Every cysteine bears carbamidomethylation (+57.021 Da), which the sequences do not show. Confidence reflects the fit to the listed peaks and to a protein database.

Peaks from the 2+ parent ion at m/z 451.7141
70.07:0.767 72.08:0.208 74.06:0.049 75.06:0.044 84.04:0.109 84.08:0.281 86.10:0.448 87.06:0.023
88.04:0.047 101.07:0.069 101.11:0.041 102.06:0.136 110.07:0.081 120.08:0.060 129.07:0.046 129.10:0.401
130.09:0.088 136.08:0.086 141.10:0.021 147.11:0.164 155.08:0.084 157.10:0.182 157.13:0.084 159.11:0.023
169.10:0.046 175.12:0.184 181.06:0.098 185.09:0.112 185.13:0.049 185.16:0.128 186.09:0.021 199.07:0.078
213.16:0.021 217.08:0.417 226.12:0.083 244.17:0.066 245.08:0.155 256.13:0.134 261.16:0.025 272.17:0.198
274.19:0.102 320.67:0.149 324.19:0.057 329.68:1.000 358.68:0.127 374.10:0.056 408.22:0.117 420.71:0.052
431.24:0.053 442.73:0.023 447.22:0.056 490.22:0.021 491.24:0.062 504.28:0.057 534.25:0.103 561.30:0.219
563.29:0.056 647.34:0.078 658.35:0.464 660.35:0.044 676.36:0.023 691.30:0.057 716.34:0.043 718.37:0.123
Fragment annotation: 70.07 Imm-P, 72.08 Imm-V, 74.06 Imm-T, 84.04 Imm-E-H2O, 88.04 a1, 102.06 Imm-E, 155.08 PG internal, 175.12 y1, 217.08 a2, 245.08 b2, 256.13 PGT internal, 274.19 y2, 320.67 y6-H2O++, 329.68 y6++, 504.28 y4, 561.30 y5, 658.35 y6
Best match: DEPGTEVR
Estimated confidence: 0.98
Elemental formula: C36H59N11O16 | Calculated monoisotopic mass: 901.4141 Da | Precursor mass error: -0.5 ppm | Explained intensity: 50% | Protein match: Acetyl-coenzyme A synthetase 2-like, mitochondrial (ACSS1, Q9NUB1) | Residues: 133-140 | Species: Homo sapiens | Order not fixed by the main ion series: D1-E2, T5-E6

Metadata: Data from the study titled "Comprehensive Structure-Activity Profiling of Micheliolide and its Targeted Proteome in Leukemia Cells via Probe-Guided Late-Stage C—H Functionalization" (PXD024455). Sample species: Homo sapiens. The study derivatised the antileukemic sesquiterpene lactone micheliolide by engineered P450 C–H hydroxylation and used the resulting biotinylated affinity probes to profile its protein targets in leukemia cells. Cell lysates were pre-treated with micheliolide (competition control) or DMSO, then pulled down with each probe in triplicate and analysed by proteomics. Conditions of this sample: strain: M9-ENL1; material: cell lysate; extract: neutravidin pull-down with biotinylated micheliolide probe. Proteolytic enzyme: trypsin. Tandem mass spectra were obtained on Q Exactive Plus by means of HCD fragmentation.